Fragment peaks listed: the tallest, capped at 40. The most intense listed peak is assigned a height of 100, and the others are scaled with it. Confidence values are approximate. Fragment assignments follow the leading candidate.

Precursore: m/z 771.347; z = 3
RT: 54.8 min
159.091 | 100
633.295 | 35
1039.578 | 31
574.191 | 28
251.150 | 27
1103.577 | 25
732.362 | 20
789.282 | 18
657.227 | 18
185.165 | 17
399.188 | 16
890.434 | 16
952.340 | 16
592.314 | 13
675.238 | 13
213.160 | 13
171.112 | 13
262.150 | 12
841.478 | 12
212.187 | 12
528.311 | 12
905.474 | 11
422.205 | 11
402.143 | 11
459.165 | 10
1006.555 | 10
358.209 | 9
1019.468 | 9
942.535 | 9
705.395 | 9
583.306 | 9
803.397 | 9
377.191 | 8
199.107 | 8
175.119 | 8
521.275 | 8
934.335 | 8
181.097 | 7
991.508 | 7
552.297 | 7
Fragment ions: y4 at 422.205, y5 at 521.275, y6 at 592.314, y7 at 705.395, y9 at 905.474, y11 at 1103.577, y11(2+) at 552.297, b2 at 251.150, b3 at 402.143, b4 at 459.165, b5 at 574.191, b6 at 675.238, b7 at 789.282, b8 at 952.340, y4-64 at 358.209, y6-64 at 528.311, y9-64 at 841.478, y11-64 at 1039.578, b6-18 at 657.227, b8-18 at 934.335, internal AV at 171.112, internal PT-18 at 181.097, internal PT at 199.107, internal PTAE at 399.188, internal PTAEIA at 583.306, imm. W at 159.091
Possible identities:
* HLC(+47.98)GDTNYAWPTAEIAVM(+15.99)GAK | 90%
Elemental formula: C99H150N26O34S2
Calculated monoisotopic mass: 2311.0249 Da
Explained intensity: 71%
Protein: Propionyl-CoA carboxylase beta chain, mitochondrial (PCCB, P05166)
Residues: 446-466
Species: Homo sapiens
Order taken from the database: H1-L2, A9-W10, P11-T12, A13-E14, M18-K21

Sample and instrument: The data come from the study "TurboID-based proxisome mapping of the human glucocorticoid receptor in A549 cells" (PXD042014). Source species: Homo sapiens. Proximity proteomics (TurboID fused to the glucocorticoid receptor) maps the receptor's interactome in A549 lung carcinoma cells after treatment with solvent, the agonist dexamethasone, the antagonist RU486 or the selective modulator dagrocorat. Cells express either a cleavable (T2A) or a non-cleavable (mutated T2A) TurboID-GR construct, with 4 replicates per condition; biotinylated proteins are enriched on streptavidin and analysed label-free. The sample: strain: A549; material: cells; extract: streptavidin pull-down of biotinylated proteins. Digestion: trypsin. The spectra come from Q Exactive HF, and fragmentation was by HCD.